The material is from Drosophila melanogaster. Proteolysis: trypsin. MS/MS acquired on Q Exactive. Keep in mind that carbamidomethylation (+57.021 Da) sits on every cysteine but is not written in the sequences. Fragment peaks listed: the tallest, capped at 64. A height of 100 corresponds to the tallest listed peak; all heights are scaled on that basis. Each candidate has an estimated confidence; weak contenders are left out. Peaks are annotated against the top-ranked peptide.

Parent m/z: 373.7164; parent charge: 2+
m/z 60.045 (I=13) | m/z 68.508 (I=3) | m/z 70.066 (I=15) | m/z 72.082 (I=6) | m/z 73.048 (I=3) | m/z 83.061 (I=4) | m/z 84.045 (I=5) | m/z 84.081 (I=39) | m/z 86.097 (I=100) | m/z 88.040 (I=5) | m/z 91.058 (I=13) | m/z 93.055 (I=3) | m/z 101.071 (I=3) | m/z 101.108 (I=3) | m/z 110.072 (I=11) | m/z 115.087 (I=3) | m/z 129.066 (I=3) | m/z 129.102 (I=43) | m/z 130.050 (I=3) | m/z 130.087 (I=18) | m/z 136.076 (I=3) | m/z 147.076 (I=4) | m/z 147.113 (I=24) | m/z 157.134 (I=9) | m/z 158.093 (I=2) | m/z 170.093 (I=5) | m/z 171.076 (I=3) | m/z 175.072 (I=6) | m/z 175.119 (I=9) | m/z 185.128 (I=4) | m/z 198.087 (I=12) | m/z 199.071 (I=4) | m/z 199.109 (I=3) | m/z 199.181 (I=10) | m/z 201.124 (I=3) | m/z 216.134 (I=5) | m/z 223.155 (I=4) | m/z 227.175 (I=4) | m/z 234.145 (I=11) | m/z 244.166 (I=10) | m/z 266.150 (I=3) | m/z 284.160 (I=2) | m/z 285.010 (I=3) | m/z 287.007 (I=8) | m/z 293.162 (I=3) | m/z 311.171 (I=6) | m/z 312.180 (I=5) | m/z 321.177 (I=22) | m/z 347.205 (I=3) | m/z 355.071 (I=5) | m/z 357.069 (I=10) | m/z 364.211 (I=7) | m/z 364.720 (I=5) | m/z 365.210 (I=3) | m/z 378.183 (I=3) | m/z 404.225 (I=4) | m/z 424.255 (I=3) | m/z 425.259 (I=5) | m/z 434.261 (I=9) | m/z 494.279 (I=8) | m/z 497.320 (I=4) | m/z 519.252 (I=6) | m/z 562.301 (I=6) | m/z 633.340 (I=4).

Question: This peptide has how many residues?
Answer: 7 residues in total.

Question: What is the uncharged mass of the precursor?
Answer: Evaluating 2 × (m/z − 1.00728) gives 745.418 Da.

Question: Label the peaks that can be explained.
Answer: 84.081: immonium K-NH3 | 86.097: immonium L/I | 101.108: immonium K | 129.102: y_1-H2O | 130.087: y_1-NH3 | 147.113: y_1 | 157.134: a_2 | 185.128: b_2 | 201.124: y_2-NH3 | 378.183: y_3 | 562.301: y_5 | 633.340: y_6

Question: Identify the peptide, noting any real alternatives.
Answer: LAALCAK, 0.90

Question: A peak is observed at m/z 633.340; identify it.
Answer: m/z 633.340 is assigned as y_6, that is, the last 6 residues (AALCAK), charge 1+.

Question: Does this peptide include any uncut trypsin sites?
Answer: Zero missed sites.

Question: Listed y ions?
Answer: y1, y3, y5 and y6.

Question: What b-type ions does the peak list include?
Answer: b2.